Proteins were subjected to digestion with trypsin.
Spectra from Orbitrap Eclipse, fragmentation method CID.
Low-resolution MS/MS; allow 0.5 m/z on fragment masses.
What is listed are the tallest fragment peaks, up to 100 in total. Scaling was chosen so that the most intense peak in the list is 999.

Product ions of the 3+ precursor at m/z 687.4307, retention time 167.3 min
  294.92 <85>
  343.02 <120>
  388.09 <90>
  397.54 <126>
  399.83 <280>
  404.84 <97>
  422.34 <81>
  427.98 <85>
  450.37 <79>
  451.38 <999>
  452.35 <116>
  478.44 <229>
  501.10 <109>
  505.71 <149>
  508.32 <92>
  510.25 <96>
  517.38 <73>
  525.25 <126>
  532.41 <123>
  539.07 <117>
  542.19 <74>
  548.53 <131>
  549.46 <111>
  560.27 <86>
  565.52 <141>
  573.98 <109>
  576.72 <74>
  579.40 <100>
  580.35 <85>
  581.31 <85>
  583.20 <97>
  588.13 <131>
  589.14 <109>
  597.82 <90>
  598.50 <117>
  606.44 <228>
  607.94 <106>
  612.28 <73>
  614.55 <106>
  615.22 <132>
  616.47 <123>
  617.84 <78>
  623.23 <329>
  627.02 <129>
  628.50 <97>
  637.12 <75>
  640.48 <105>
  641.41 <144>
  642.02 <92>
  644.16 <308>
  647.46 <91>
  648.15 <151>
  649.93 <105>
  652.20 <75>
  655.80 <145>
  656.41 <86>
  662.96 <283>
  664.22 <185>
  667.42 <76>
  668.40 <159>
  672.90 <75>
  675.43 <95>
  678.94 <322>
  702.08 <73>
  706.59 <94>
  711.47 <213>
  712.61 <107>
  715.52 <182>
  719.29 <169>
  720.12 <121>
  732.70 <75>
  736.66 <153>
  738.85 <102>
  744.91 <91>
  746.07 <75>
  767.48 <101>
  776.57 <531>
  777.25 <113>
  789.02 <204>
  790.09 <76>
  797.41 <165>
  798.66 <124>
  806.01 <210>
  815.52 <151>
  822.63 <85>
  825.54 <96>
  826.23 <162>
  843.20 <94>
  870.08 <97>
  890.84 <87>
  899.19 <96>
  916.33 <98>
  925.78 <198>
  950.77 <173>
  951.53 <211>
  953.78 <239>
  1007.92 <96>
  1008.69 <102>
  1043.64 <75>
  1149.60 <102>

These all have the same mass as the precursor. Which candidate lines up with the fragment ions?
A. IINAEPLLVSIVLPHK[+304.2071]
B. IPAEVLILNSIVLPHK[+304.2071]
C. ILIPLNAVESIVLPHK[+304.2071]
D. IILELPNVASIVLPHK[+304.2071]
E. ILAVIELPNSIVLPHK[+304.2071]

Choice B (IPAEVLILNSIVLPHK[+304.2071]).

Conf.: 99%
Assignments:
y1	451.38
b6 or b12-H2O 2+	623.23
y9 2+	662.96
y8 2+	606.44
y14 2+	925.78
y1 13C	452.35
y12 2+	825.54
b5	510.25
y3-H2O	667.42